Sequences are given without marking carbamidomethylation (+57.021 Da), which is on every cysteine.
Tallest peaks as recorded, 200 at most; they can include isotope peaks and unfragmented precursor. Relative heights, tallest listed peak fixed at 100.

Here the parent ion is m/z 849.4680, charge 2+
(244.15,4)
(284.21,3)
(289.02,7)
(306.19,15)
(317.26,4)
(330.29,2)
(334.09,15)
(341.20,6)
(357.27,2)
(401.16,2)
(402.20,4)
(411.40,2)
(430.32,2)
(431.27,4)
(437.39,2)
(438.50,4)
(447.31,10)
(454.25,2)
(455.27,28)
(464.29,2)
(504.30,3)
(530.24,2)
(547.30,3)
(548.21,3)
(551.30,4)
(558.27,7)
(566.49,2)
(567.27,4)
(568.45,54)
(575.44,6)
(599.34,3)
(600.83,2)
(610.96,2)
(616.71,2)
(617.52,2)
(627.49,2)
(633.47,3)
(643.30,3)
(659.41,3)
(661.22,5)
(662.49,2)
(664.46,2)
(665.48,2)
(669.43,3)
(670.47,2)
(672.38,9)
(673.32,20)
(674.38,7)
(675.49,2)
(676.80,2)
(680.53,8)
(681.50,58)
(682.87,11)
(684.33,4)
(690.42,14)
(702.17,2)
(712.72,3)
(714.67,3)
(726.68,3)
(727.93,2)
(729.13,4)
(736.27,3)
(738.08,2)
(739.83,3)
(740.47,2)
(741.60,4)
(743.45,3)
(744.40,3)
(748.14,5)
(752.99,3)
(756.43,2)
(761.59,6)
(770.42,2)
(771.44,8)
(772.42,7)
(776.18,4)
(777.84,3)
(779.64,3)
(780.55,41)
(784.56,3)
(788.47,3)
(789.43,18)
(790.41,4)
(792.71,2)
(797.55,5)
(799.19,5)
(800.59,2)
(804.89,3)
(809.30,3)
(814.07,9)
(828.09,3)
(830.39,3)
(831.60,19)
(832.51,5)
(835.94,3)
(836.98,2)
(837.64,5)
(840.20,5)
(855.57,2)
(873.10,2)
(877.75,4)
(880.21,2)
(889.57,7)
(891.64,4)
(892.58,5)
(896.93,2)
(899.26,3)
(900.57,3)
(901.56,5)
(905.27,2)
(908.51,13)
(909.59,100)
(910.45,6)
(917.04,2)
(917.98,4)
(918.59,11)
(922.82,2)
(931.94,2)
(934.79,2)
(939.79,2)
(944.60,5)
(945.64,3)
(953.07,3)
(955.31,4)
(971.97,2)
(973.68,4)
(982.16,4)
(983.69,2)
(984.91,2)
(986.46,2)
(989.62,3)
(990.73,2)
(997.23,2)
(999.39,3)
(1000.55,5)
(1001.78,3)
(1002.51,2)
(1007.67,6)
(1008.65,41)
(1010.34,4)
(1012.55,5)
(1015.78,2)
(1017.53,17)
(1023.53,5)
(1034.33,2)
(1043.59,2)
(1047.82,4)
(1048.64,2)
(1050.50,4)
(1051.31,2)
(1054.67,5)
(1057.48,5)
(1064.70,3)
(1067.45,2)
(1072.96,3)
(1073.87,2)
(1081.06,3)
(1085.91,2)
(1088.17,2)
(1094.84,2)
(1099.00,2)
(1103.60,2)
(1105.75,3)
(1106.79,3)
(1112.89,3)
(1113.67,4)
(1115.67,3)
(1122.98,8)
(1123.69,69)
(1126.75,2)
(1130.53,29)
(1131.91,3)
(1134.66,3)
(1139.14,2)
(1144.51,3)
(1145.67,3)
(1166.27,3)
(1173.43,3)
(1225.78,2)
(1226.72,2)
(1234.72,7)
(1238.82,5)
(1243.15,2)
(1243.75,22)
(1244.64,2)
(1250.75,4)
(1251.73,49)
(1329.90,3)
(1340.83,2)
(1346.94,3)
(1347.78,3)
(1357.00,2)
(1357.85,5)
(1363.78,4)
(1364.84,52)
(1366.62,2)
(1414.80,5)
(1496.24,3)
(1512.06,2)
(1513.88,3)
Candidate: WFLQDVEVLINGVR[Label:13C(6)15N(4)] - 0.99
PTMs: a heavy SILAC label on R14; Chemical formula: C73[13C]6H122N16[15N]4O21; Error: +2.3 ppm; Precursor neutral mass: 1696.921 Da; Residues the ladder does not order: W1-F2
Peak annotations: 284.21 y2, 341.20 y3, 455.27 y4, 568.45 y5, 681.50 y6, 780.55 y7, 909.59 y8, 1008.65 y9, 1123.69 y10, 1251.73 y11, 1364.84 y12, 682.87 y12(2+), 334.09 b2, 447.31 b3, 575.44 b4, 690.42 b5, 789.43 b6, 918.59 b7, 1017.53 b8, 1130.53 b9, 1243.75 b10, 1357.85 b11, 1414.80 b12, 1513.88 b13, 892.58 y8-17, 1234.72 y11-17, 1347.78 y12-17, 558.27 b4-17, 672.38 b5-18, 673.32 b5-17, 771.44 b6-18, 1000.55 b8-17, 1226.72 b10-17, 306.19 a2, 547.30 a4, 674.38 b5-17 13C, 790.41 b6 13C, 910.45 y8 13C, 1244.64 b10 13C

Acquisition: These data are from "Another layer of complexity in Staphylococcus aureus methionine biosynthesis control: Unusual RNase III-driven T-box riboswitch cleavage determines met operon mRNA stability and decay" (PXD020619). Sample species: Staphylococcus aureus subsp. aureus str. Newman. The study examines how a T-box riboswitch and RNase III/RNase J-mediated RNA decay control the methionine biosynthesis operon metICFE-mdh in Staphylococcus aureus. For proteomics, bacteria grown in chemically defined medium without methionine were given methionine and sampled over time, both for label-free protein quantification and for protein half-life determination by a SILAC-style heavy/light arginine and lysine medium switch. Proteins were cut into peptides with trypsin. Peptides were fragmented with CID. Fragments were measured at unit resolution, so match them within 0.5 m/z.